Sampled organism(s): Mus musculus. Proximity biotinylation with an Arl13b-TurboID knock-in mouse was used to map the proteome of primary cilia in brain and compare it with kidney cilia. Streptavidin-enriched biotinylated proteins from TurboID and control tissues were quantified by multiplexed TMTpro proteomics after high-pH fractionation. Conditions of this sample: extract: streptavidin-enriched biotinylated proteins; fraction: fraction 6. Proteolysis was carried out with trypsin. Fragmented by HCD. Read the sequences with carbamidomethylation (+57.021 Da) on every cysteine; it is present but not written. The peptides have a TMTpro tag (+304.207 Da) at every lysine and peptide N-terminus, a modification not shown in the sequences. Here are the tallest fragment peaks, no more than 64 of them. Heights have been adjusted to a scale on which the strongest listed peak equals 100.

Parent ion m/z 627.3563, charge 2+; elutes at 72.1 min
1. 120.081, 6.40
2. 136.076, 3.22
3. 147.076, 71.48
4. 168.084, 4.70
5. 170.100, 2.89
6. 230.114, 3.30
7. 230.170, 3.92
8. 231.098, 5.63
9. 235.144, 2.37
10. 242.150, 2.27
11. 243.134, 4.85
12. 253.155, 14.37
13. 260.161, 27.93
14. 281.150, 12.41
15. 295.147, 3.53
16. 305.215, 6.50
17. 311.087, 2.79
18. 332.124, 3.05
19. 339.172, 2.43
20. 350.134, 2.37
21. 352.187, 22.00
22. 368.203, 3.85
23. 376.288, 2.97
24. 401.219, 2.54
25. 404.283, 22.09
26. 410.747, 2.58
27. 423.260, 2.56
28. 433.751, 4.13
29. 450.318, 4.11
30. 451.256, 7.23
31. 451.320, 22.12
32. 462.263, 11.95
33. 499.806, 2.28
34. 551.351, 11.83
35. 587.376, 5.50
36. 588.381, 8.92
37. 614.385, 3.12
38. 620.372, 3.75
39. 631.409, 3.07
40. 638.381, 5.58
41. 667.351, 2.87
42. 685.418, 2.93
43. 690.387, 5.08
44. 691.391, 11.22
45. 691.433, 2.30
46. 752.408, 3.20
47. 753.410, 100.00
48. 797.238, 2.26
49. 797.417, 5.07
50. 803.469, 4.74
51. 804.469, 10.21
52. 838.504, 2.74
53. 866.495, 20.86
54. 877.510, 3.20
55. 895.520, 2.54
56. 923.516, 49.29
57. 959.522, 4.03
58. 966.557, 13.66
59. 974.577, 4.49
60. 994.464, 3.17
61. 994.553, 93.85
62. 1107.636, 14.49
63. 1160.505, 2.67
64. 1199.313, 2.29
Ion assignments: y1 +Q (147.076) | y2 +I (260.161) | b1 +V (404.283) | b2 +F (551.351) | b3 +S (638.381) | b4 +D (753.410) | b5 +I (866.495) | b6 +G (923.516) | b7 +A (994.553) | b8 +I (1107.636) | y2-H2O (242.150) | y2-NH3 (243.134) | b3-H2O (620.372) | a1 (376.288) | a5 (838.504) | a6 (895.520) | a7 (966.557) | int(FSD-H2O) (332.124) | int(FSD) (350.134) | F immonium (120.081) | intact tag (305.215)
Proposed sequence: VFSDIGAIQ
Certainty: very high, 99%
Modified residues: only the fixed ones | Formula: C51[13C]7H93N11[15N]2O17 | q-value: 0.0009 | Protein match: NAD(+) hydrolase SARM1 (Sarm1, Q6PDS3) | Protein positions: 364-372 | Organism: Mus musculus | Peptide ends: one end was not made by the enzyme | Residues the ladder does not order: none